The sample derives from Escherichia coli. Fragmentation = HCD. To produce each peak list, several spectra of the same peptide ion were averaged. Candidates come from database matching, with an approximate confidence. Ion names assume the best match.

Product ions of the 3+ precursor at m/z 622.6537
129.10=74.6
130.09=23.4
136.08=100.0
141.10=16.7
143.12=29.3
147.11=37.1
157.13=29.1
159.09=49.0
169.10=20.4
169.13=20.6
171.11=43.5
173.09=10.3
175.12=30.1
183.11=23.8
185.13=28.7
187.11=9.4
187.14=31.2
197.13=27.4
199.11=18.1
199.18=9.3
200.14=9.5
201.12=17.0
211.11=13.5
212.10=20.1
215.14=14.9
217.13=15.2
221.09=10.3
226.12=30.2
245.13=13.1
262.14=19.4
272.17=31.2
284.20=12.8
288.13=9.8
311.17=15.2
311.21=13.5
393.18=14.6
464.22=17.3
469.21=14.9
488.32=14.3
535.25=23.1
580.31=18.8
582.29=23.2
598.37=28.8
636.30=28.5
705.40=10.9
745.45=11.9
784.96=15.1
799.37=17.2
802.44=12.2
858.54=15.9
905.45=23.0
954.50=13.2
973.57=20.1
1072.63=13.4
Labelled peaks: 136.08 [Imm-Y], 129.10 [y1-H2O], 147.11 [y1], 636.30 [y6], 183.11 [a2], 130.09 [y1-NH3], 582.29 [b6], 535.25 [y5], 262.14 [y2], 464.22 [y4], 799.37 [y7], 469.21 [b5], 393.18 [y3], 211.11 [b2], 954.50 [b9]
Candidate: Q(pyro)VGSNIKPFLYTAAMDK - 99%
Mods: cyclisation to pyroglutamate on Q1 | Elemental formula: C85H132N20O25S | Calculated monoisotopic mass: 1864.9393 Da | Bonds covered: 11 of 16 | Protein match: Penicillin-binding protein 1A (mrcA, P02918) | Location: 462-478 | Protein's organism: Escherichia coli